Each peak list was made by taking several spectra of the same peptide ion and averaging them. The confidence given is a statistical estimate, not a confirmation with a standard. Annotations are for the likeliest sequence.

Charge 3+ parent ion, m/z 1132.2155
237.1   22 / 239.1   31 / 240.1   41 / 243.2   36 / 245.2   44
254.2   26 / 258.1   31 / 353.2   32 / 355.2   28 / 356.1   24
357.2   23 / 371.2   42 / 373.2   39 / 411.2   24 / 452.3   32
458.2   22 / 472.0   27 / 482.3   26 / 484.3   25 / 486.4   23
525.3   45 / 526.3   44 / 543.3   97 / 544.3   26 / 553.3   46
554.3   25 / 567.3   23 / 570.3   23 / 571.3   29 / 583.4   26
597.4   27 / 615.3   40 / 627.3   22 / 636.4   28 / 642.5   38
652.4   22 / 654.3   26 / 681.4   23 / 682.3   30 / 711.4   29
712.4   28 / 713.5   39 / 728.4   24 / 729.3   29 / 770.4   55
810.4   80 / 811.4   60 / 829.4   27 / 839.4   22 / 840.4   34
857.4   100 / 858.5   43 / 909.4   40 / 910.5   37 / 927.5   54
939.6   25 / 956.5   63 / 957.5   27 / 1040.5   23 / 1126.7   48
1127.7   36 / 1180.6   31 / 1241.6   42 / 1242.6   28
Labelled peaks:
| m/z | ion |
|---|---|
| 857.4 | y9 |
| 543.3 | y5 |
| 810.4 | b7 |
| 956.5 | y10 |
| 770.4 | y8 |
| 1126.7 | y12 |
| 858.5 | y9 iso1 |
| 1241.6 | y13 |
| 240.1 | b2 |
| 909.4 | b8 |
| 713.5 | y7 |
| 642.5 | y6 |
| 1127.7 | y12 iso1 |
| 353.2 | b3 |
| 1180.6 | b11 |
| 711.4 | b6 |
| 1242.6 | y13 iso1 |
| 957.5 | y10 iso1 |
| 597.4 | b5 |
| 482.3 | b4 |
| 544.3 | y5 iso1 |
| 839.4 | y9-H2O |
Assignment: E[Glu->pyro-Glu]QLEDNVVLGTLM[Oxidation]LEQDEVDGLVSGAVHTTAN
Posterior probability: 0.99
Alternative assignments: none close
Modifications: cyclisation to pyroglutamate on E1 and oxidation on M13
Monoisotopic mass: 3393.6246 Da
Explained intensity: 43%
Protein: Phosphate acetyltransferase (pta, P0A9M8)
Protein's organism: Escherichia coli

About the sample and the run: The origin of the sample is Escherichia coli. Fragmentation by HCD. MS2 resolution: low (0.5 m/z tolerance).